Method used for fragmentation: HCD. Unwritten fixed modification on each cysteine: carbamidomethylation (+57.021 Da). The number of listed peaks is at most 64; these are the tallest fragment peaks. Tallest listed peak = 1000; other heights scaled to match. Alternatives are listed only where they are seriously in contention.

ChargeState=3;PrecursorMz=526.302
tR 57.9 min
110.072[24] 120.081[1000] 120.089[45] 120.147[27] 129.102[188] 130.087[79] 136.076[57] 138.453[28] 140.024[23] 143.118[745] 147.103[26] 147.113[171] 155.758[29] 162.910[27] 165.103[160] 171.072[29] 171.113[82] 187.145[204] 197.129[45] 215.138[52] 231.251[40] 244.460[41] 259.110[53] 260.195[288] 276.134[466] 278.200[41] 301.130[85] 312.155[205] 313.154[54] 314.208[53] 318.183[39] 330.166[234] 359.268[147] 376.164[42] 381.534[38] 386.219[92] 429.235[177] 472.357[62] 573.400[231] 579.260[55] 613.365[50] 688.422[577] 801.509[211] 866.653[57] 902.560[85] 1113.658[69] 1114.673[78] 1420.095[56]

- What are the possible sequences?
  GLFQASATLDTLVLK
Probability: 0.99

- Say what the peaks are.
  y1 (147.113) | y2 (260.195) | y3 (359.268) | y4 (472.357) | y5 (573.400) | y6 (688.422) | y7 (801.509) | y8 (902.560) | b2 (171.113) | b3 (318.183) | y1-H2O (129.102) | y1-NH3 (130.087) | y5-H2O++ (278.200) | y11-H2O (1113.658) | a2 (143.118) | TL-CO internal (187.145) | TL-H2O internal (197.129) | TL internal (215.138) | FQ internal (276.134) | TLD-H2O internal (312.155) | TLV internal (314.208) | TLD internal (330.166) | DTLV internal (429.235) | imm(F) (120.081)